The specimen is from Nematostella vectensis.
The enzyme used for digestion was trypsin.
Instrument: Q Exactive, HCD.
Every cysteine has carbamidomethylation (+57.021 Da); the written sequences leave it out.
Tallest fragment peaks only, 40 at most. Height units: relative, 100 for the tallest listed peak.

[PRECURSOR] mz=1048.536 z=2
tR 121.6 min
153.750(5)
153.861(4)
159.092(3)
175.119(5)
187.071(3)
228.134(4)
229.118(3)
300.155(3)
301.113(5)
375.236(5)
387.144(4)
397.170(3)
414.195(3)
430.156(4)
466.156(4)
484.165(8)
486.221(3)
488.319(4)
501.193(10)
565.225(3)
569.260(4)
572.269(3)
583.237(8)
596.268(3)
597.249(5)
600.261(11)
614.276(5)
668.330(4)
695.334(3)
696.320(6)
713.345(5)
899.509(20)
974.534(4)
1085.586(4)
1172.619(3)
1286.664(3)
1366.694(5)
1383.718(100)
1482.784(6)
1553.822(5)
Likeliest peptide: INGEEAVPNSWPWQLSLR (confidence 99%)
Formula: C95H142N26O28 | Protein: Peptidase S1 domain-containing protein (NEMVEDRAFT_v1g199428, A7RMT5) | Protein positions: 32-49 | Species: Nematostella vectensis | Measured neutral mass: 2095.057 Da | Residues whose order the peaks leave open: I1-N2, G3-E4, P12-Q14, S16-L17
Annotated peaks:
153.750(5) = none
153.861(4) = none
159.092(3) = W immonium
175.119(5) = y1
187.071(3) = GE internal
228.134(4) = b2
229.118(3) = none
300.155(3) = EAV internal
301.113(5) = NGE internal
375.236(5) = y3
387.144(4) = none
397.170(3) = b4-NH3
414.195(3) = b4
430.156(4) = NGEE internal
466.156(4) = none
484.165(8) = none
486.221(3) = none
488.319(4) = y4
501.193(10) = none
565.225(3) = none
569.260(4) = none
572.269(3) = none
583.237(8) = none
596.268(3) = b6-H2O
597.249(5) = b6-NH3
600.261(11) = none
614.276(5) = b6
668.330(4) = none
695.334(3) = b7-H2O
696.320(6) = b7-NH3
713.345(5) = b7
899.509(20) = y7
974.534(4) = none
1085.586(4) = y8
1172.619(3) = y9
1286.664(3) = y10
1366.694(5) = y11-NH3
1383.718(100) = y11
1482.784(6) = y12
1553.822(5) = y13